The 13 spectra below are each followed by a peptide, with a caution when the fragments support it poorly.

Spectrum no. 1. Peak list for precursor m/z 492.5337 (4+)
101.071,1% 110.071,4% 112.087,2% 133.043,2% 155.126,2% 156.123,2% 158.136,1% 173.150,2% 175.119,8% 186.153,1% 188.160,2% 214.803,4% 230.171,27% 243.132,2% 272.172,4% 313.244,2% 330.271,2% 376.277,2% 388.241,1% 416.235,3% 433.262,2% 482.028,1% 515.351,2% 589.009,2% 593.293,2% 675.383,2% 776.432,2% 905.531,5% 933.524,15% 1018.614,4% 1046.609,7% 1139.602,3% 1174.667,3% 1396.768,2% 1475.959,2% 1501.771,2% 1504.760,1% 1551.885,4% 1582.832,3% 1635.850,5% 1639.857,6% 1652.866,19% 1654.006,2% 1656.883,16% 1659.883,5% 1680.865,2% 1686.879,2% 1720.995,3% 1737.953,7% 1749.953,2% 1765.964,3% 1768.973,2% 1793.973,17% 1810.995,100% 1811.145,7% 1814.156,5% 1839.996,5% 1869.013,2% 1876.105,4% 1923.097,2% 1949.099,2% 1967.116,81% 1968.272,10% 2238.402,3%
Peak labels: 101.071 [immonium Q]; 112.087 [immonium R-NH3]; 133.043 [immonium C(cam)]; 175.119 [y1]; 230.171 [cleaved tag]; 388.241 [a2]; 416.235 [b2]; 515.351 [y2-NH3]; 675.383 [y3-NH3]; 905.531 [a4]; 933.524 [b4]; 1018.614 [a5]; 1046.609 [b5]; 1174.667 [b6]; 1551.885 [y8]; 1967.116 [p]
Possible identities:
* [TMT6plex]-GEC[Carbamidomethyl]K[TMT6plex]LQTC[Carbamidomethyl]K[TMT6plex]R: strong
Intensity explained: 37%
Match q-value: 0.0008
Protein match: Zinc finger CCCH-type antiviral protein 1-like (ZC3HAV1L, Q96H79)

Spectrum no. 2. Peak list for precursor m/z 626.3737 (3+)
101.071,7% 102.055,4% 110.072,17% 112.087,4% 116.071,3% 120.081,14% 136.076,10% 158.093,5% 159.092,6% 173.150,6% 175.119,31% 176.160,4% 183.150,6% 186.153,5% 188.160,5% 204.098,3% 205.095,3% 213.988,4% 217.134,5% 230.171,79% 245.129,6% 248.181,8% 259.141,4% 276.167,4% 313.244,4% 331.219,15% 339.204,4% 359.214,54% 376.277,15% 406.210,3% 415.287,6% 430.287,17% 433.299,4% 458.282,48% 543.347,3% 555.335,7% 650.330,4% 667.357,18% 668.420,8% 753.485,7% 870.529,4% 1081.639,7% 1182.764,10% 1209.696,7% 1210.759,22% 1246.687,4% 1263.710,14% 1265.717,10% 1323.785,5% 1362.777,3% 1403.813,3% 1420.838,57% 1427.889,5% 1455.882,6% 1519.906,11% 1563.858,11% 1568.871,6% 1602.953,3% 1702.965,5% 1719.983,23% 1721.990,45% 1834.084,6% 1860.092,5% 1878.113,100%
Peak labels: 101.071 [immonium Q]; 102.055 [immonium E]; 112.087 [immonium R-NH3]; 120.081 [immonium F]; 158.093 [y1-NH3]; 175.119 [y1]; 230.171 [cleaved tag]; 259.141 [y2-NH3]; 276.167 [y2]; 331.219 [a1]; 339.204 [int PLQ]; 359.214 [b1]; 406.210 [y3-NH3]; 430.287 [a2]; 458.282 [b2]; 543.347 [int QGK[TMT6plex]]; 555.335 [b3]; 650.330 [y5-NH3]; 667.357 [y5]; 668.420 [b4]; 753.485 [int PLQGK[TMT6plex]]; 1081.639 [y7]; 1182.764 [a7]; 1209.696 [y8]; 1210.759 [b7]
Possible identities:
* [TMT6plex]-EVPLQGK[TMT6plex]PFFTR: very strong
Intensity explained: 46%
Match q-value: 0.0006
Protein match: Membrane-associated guanylate kinase, WW and PDZ domain-containing protein 1 (MAGI1, Q96QZ7)

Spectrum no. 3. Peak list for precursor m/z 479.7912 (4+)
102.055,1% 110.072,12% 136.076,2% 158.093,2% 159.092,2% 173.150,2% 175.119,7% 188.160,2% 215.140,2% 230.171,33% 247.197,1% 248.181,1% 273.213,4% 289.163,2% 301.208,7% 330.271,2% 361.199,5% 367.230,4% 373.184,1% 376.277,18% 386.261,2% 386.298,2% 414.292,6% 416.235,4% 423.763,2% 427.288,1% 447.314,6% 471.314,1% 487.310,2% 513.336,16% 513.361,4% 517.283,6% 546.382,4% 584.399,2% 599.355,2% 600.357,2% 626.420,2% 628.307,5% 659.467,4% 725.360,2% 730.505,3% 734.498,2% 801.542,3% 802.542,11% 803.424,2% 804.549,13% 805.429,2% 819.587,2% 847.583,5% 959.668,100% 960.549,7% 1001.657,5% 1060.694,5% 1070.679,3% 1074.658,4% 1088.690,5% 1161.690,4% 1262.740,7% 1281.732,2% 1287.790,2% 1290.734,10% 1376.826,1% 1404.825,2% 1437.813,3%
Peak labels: 102.055 [immonium E]; 110.072 [immonium H]; 230.171 [cleaved tag]; 273.213 [a1]; 301.208 [b1]; 376.277 [y1]; 416.235 [b2]; 513.336 [y2]; 517.283 [b3]; 626.420 [y3]; 1074.658 [b6]; 1161.690 [b7]; 1262.740 [a8]; 1290.734 [b8]
Possible identities:
* [TMT6plex]-ADTISK[TMT6plex]SELHK[TMT6plex]: very strong
Intensity explained: 33%
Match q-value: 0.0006
Protein match: Septin-8 (SEPTIN8, Q92599)

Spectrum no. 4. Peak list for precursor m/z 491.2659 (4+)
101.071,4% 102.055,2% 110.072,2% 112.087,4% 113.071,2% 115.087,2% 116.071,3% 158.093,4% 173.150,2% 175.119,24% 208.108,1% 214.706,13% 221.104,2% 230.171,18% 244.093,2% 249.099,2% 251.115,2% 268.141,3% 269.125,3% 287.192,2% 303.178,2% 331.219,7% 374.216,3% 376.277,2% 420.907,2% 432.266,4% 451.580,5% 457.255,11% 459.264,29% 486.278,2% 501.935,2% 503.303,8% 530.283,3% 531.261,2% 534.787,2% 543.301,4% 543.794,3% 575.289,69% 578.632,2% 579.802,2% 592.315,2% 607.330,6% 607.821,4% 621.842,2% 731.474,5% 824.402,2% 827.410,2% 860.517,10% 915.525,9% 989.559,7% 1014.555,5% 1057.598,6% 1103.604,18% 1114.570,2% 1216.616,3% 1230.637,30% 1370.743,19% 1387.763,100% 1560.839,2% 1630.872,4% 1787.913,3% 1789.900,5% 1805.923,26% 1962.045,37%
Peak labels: 101.071 [immonium Q]; 102.055 [immonium E]; 112.087 [immonium R-NH3]; 158.093 [y1-NH3]; 175.119 [y1]; 230.171 [cleaved tag]; 244.093 [int DQ]; 303.178 [y2]; 331.219 [b1]; 374.216 [y3]; 432.266 [a2]; 486.278 [y6-H2O²⁺]; 530.283 [b9³⁺]; 543.301 [y7-H2O²⁺]; 543.794 [y7-NH3²⁺]; 575.289 [b3]; 621.842 [y8-NH3²⁺]; 731.474 [y4]; 860.517 [y5]; 989.559 [y6]; 1103.604 [y7]; 1370.743 [y9-NH3]; 1387.763 [y9]; 1962.045 [p]
Possible identities:
* [TMT6plex]-TEDQRNEEK[TMT6plex]AQR: very strong
Intensity explained: 62%
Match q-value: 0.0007
Protein match: Guanine nucleotide-binding protein G(s) subunit alpha isoforms short (GNAS, P63092)

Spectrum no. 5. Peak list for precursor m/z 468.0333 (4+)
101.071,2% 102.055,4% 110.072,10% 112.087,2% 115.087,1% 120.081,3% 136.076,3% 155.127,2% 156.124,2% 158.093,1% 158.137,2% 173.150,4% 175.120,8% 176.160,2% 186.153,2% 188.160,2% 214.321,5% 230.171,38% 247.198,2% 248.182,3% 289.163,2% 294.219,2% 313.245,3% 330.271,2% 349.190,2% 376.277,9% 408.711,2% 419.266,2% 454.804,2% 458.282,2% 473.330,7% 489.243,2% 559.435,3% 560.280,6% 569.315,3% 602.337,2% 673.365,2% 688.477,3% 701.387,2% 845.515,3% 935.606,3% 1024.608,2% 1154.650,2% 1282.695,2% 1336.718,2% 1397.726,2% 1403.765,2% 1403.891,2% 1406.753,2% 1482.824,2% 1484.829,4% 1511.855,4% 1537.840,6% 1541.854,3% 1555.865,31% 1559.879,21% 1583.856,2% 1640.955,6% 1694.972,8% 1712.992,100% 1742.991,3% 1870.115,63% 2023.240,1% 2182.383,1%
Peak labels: 102.055 [immonium E]; 230.171 [cleaved tag]; 294.219 [b1²⁺]; 376.277 [y1]; 559.435 [a1]; 560.280 [b5-NH3²⁺]; 688.477 [a2]; 845.515 [b3]; 1024.608 [y4]; 1282.695 [y6]
Possible identities:
* [TMT6plex]-K[TMT6plex]EEC[Carbamidomethyl]MK[TMT6plex]K[TMT6plex]: strong
Intensity explained: 16%
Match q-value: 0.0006
Protein match: Structural maintenance of chromosomes protein 3 (SMC3, Q9UQE7)

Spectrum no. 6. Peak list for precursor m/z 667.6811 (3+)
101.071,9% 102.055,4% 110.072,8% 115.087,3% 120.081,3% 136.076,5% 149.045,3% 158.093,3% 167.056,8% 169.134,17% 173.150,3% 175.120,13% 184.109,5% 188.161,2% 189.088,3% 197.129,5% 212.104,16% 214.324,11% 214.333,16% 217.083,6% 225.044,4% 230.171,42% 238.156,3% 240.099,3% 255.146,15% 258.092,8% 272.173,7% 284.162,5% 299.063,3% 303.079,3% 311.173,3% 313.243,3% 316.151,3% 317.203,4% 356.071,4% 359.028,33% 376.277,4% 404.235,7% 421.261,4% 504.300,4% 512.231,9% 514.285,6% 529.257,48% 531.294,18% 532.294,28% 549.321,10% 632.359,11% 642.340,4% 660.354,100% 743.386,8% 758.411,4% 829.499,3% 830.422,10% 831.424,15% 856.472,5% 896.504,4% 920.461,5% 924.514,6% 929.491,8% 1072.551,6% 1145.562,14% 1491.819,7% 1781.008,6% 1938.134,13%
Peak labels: 101.071 [immonium Q]; 102.055 [immonium E]; 158.093 [y1-NH3]; 169.134 [int PV-CO]; 175.120 [y1]; 189.088 [int ST]; 197.129 [int PV]; 217.083 [int SE]; 230.171 [cleaved tag]; 255.146 [y2-NH3]; 258.092 [int PC[Carbamidomethyl]]; 272.173 [y2]; 284.162 [int PVS]; 316.151 [int VSE]; 317.203 [b1]; 404.235 [b2]; 504.300 [a3]; 512.231 [y4-NH3]; 514.285 [b3-H2O]; 529.257 [y4]; 532.294 [b3]; 632.359 [a4]; 642.340 [y5]; 660.354 [b4]; 743.386 [y6]; 830.422 [y7]; 856.472 [b6]; 929.491 [y8]; 1072.551 [b8]; 1145.562 [y10]
Possible identities:
* [TMT6plex]-SSQQPVSEVSTIPC[Carbamidomethyl]PR: very strong
Intensity explained: 63%
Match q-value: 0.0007
Protein match: Pericentriolar material 1 protein (PCM1, Q15154)

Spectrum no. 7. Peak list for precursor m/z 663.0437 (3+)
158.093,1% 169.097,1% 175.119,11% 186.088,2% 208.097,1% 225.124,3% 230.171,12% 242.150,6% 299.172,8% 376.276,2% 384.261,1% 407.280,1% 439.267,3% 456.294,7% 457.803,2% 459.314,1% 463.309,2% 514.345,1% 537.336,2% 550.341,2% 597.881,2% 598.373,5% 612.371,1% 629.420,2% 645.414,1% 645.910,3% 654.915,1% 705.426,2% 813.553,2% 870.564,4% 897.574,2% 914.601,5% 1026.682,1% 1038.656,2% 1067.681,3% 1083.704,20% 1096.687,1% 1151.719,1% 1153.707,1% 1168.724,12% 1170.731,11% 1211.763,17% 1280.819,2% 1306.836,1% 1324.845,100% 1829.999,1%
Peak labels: 158.093 [y1-NH3]; 175.119 [y1]; 230.171 [cleaved tag]; 550.341 [b6²⁺]
Possible identities:
* [TMT6plex]-VLDANK[TMT6plex]MAAPSQQR: weak

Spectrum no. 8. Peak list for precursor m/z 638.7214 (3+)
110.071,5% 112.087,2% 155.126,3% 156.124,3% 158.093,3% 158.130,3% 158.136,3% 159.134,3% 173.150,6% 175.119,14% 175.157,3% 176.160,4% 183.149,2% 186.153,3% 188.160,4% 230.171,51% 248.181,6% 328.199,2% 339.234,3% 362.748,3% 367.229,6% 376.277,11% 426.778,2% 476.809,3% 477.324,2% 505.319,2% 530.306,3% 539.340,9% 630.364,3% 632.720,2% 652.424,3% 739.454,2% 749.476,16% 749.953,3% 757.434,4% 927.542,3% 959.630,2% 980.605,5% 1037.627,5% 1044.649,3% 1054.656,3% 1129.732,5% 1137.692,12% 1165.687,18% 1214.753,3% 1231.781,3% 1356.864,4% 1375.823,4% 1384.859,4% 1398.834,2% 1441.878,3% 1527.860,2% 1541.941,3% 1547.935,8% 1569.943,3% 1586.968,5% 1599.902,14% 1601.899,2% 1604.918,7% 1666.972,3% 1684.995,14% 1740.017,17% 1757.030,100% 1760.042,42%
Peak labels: 110.071 [immonium H]; 230.171 [cleaved tag]; 339.234 [a1]; 362.748 [b2²⁺]; 367.229 [b1]; 376.277 [y1]; 426.778 [b3²⁺]; 539.340 [y2]; 632.720 [p-H2O³⁺]; 652.424 [y3]; 749.476 [y4]; 980.605 [b4]; 1037.627 [b5]; 1137.692 [a6]; 1165.687 [b6]; 1375.823 [b8]; 1547.935 [y9]
Possible identities:
* [TMT6plex]-HK[TMT6plex]QQGQPLYK[TMT6plex]: very strong
Intensity explained: 33%
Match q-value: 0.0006
Protein match: Actin-related protein 8 (ACTR8, Q9H981)

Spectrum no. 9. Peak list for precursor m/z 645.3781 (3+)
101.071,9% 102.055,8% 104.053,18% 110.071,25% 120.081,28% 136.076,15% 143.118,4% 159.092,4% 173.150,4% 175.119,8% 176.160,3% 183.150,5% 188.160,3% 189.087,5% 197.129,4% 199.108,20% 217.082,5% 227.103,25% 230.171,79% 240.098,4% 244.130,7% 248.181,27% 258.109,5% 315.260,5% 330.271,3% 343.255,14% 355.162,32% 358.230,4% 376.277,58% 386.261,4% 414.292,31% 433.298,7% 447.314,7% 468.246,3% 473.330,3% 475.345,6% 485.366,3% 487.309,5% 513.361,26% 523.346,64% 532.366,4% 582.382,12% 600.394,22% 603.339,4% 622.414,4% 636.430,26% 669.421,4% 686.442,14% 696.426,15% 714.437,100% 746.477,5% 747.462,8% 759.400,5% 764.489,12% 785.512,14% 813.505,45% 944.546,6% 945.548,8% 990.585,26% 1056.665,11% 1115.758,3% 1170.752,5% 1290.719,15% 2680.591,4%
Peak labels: 101.071 [immonium Q]; 102.055 [immonium E]; 104.053 [immonium M]; 120.081 [immonium F]; 199.108 [int PE-CO]; 227.103 [int PE]; 230.171 [cleaved tag]; 240.098 [int EQ-H2O]; 258.109 [int EQ]; 315.260 [a1]; 343.255 [b1]; 355.162 [int PEQ]; 376.277 [y1]; 414.292 [b2]; 468.246 [int PEQL]; 485.366 [a3]; 513.361 [b3]; 523.346 [y2]; 582.382 [b4-H2O]; 600.394 [b4]; 636.430 [y3]; 686.442 [a5]; 696.426 [b5-H2O]; 714.437 [b5]; 746.477 [y4-H2O]; 747.462 [y4-NH3]; 764.489 [y4]; 785.512 [a6]; 813.505 [b6]; 944.546 [b7]; 990.585 [y6]
Possible identities:
* [TMT6plex]-LAVSNVMPEQLFK[TMT6plex]: very strong
Intensity explained: 77%
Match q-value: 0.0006
Protein match: Ubinuclein-2 (UBN2, Q6ZU65)

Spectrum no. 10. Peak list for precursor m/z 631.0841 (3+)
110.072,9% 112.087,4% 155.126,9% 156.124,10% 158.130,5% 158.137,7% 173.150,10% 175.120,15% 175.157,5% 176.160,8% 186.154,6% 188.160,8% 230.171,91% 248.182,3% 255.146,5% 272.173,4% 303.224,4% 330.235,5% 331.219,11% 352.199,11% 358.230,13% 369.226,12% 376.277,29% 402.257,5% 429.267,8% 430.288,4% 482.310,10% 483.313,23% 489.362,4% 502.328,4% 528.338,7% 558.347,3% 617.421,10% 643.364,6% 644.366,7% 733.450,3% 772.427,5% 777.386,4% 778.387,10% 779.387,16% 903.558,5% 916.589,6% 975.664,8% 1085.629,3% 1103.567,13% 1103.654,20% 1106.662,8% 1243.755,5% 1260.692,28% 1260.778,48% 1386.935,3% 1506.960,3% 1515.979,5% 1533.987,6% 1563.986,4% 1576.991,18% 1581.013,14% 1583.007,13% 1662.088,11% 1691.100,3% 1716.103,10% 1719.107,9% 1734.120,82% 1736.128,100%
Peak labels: 230.171 [cleaved tag]; 303.224 [a1]; 331.219 [b1]; 376.277 [y1]; 430.288 [b2]; 916.589 [b4]; 975.664 [y4]; 1386.935 [b6]; 1515.979 [b7]
Possible identities:
* [TMT6plex]-TVK[TMT6plex]ELK[TMT6plex]EK[TMT6plex]: strong
Intensity explained: 19%
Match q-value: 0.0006
Protein match: Rac GTPase-activating protein 1 (RACGAP1, Q9H0H5)

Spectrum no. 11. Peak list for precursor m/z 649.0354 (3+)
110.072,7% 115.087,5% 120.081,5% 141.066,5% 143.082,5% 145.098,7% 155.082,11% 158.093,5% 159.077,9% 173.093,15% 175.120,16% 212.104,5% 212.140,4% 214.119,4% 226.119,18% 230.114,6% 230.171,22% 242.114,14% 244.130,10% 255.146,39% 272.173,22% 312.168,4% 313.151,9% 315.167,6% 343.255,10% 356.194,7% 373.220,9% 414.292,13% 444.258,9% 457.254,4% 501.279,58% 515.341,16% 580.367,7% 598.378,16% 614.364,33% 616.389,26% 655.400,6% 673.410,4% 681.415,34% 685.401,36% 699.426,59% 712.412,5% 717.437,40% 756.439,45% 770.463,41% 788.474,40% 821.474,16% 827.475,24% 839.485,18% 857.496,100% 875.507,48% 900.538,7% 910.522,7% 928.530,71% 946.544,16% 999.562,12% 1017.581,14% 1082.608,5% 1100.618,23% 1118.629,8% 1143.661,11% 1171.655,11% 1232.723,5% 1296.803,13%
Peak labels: 115.087 [int AA-CO]; 141.066 [int AS-H2O]; 143.082 [int AA]; 145.098 [int AT-CO]; 155.082 [int AT-H2O]; 158.093 [y1-NH3]; 159.077 [int AS]; 173.093 [int AT]; 175.120 [y1]; 212.104 [int ASA-H2O]; 214.119 [y4-NH3²⁺]; 226.119 [int AAT-H2O]; 230.114 [int ASA]; 230.171 [cleaved tag]; 244.130 [int AAT]; 255.146 [y2-NH3]; 272.173 [y2]; 315.167 [int AATA]; 343.255 [b1]; 356.194 [y3-NH3]; 373.220 [y3]; 414.292 [b2]; 444.258 [y4]; 501.279 [y5]; 515.341 [b3]; 598.378 [b4-H2O]; 614.364 [y6]; 616.389 [b4]; 685.401 [y7]; 699.426 [b5-H2O]; 717.437 [b5]; 756.439 [y8]; 770.463 [b6-H2O]; 788.474 [b6]; 827.475 [y9]; 857.496 [b7-H2O]; 875.507 [b7]; 910.522 [y10-H2O]; 928.530 [y10]; 946.544 [b8]; 999.562 [y11]; 1017.581 [b9]; 1100.618 [b10-H2O]; 1118.629 [b10]; 1171.655 [b11-H2O]
Possible identities:
* [TMT6plex]-IATTTASAATAAAIGATPR: very strong
Intensity explained: 85%
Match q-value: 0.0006
Protein match: Nuclear mitotic apparatus protein 1 (NUMA1, Q14980)

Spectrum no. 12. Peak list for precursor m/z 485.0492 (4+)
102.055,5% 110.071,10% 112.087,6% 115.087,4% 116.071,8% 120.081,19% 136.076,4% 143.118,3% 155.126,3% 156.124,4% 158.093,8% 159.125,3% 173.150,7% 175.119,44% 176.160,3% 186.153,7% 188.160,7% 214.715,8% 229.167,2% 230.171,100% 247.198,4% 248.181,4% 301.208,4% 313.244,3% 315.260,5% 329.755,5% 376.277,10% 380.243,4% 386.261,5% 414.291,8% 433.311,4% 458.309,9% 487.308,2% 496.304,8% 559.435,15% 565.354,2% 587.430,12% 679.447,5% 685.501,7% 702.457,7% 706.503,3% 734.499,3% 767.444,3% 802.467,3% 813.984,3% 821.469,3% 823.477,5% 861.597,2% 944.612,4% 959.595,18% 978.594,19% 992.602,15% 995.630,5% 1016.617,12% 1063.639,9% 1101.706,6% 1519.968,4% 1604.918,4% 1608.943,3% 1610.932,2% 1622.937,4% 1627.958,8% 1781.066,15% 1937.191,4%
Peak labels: 102.055 [immonium E]; 112.087 [immonium R-NH3]; 120.081 [immonium F]; 158.093 [y1-NH3]; 175.119 [y1]; 230.171 [cleaved tag]; 315.260 [a1]; 565.354 [b7²⁺]; 679.447 [y3]; 959.595 [b5]; 978.594 [y6]; 1016.617 [b6]; 1937.191 [p]
Possible identities:
* [TMT6plex]-LSK[TMT6plex]GDGLEFK[TMT6plex]R: very strong
Intensity explained: 46%
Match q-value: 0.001
Protein match: Serine/threonine-protein kinase Chk1 (CHEK1, O14757)

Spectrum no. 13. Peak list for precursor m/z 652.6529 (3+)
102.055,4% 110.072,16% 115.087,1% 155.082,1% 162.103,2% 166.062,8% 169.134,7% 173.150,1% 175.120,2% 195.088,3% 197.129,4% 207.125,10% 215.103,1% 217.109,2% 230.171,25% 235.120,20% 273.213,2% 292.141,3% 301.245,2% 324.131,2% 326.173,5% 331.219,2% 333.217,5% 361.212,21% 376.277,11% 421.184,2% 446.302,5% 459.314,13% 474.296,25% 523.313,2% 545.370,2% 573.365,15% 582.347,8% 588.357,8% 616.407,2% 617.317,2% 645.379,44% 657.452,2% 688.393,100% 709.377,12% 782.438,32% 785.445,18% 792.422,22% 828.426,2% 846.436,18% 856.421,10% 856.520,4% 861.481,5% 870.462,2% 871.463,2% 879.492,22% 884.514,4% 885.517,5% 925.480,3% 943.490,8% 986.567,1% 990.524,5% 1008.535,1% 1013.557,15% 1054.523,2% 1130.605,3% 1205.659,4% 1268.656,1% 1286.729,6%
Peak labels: 175.120 [y1]; 230.171 [cleaved tag]; 331.219 [b1]; 582.347 [b4]; 617.317 [y5]; 870.462 [y8]
Possible identities:
* [TMT6plex]-TPPGPC[Carbamidomethyl]C[Carbamidomethyl]SPGVGWAQR: strong
Intensity explained: 7%
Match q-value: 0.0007
Protein match: Cytoplasmic tRNA 2-thiolation protein 2 (CTU2, Q2VPK5)

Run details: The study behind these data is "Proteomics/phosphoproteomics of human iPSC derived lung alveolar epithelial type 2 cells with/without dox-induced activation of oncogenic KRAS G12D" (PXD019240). Species sampled: Homo sapiens. Enzyme used for proteolysis: trypsin. Which instrument? Q Exactive HF-X. Processing: isotope clusters collapsed and converted to charge 1; other peaks left as measured.